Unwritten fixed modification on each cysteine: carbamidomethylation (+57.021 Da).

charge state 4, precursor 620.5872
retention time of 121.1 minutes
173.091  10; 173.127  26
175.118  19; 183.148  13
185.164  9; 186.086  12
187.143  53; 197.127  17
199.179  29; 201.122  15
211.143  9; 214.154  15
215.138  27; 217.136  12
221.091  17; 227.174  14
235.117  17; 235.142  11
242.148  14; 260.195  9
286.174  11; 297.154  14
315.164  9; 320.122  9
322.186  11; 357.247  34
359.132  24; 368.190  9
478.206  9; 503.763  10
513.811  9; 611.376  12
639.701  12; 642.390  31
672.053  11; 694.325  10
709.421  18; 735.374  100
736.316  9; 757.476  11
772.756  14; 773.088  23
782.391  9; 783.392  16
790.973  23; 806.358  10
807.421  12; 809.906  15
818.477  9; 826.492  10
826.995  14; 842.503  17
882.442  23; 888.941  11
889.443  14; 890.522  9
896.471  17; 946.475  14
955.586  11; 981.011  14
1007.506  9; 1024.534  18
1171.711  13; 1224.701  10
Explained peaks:
ion	m/z
y2+ +LK	260.195
y3+ +P	357.247
y10+	1171.711
y14++	790.973
y15++ +A	826.492
y16++ +Q	890.522
y17+++ +H	639.701
y18+++ +P	672.053
y21+++ +GMN	772.756
b2+ +YG	221.091
y21+++ iso1	773.088
y15++ iso1	826.995
Best hit: YGMNPHQAPAQLYTLRPALPLK, 0.90
Calculated mass: 2478.3206 Da; Precursor error: -0.4 ppm; Explained intensity: 18%; Bond coverage: 10 of 21; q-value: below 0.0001; Neutral mass: 2478.320 Da

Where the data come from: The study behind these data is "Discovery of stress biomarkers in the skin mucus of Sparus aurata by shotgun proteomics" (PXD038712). The biological material was derived from Sparus aurata. Sample details: material: skin mucus; treatment: hypoxia. The digest was prepared with trypsin. MS instrument: Q Exactive.